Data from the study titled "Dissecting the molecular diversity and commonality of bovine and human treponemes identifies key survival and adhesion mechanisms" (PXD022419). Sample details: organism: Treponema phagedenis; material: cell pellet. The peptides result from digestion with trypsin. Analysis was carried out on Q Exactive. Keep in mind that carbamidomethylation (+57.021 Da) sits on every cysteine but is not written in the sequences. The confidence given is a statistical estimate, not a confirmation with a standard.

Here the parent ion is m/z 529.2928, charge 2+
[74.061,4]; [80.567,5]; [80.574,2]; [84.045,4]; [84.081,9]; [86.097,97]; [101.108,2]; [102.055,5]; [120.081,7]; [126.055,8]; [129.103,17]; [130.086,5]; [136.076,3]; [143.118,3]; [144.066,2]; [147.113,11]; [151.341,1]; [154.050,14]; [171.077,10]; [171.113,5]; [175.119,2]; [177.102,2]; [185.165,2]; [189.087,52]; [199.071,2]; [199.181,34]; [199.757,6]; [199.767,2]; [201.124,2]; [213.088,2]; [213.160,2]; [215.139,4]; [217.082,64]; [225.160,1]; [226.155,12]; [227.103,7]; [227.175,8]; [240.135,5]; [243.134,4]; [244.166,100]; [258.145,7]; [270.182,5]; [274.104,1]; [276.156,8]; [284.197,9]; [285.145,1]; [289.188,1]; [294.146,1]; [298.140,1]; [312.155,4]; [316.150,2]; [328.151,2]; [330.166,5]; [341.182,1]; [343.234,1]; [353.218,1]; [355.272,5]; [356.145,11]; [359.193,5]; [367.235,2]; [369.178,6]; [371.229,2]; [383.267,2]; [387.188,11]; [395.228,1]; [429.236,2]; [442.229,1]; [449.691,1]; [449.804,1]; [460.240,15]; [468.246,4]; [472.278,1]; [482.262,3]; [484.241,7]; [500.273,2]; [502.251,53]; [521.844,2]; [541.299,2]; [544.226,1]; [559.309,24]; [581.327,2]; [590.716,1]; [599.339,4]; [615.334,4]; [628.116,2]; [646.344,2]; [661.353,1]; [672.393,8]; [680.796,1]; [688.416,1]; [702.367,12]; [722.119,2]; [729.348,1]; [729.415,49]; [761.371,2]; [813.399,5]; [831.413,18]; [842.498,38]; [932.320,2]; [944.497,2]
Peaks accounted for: 147.113 -> y1 +K, 276.156 -> y2 +E, 502.251 -> y4 +PE, 615.334 -> y5 +L, 702.367 -> y6 +S, 831.413 -> y7 +E, 944.497 -> y8 +L, 227.175 -> b2 +LL, 129.103 -> y1-H2O, 130.086 -> y1-NH3, 258.145 -> y2-H2O, 387.188 -> y3-H2O, 484.241 -> y4-H2O, 813.399 -> y7-H2O, 199.181 -> a2, 356.145 -> internal PEE, 84.045 -> immonium E-H2O, 84.081 -> immonium K-NH3, 86.097 -> immonium L/I, 101.108 -> immonium K, 102.055 -> immonium E
Sequence: LLESLPEEK
P(correct): 0.99
Modified residues: none; Formula: C47H80N10O17; Calculated mass: 1056.5703 Da; Mass error: +0.7 ppm; Intensity explained: 36%; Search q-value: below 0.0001; From protein: Uncharacterized protein (FUT82_10830, A0A0B7GVH1); Residues: 661-669; Measured neutral mass: 1056.571 Da
Probable co-eluting peptide: SELGLVTDPK (2+), giving 217.082 -> b2, 244.166 -> y2, 330.166 -> b3, 359.193 -> y3, 460.240 -> y4, 500.273 -> b5, 559.309 -> y5, 599.339 -> b6, 672.393 -> y6, 729.415 -> y7, 842.498 -> y8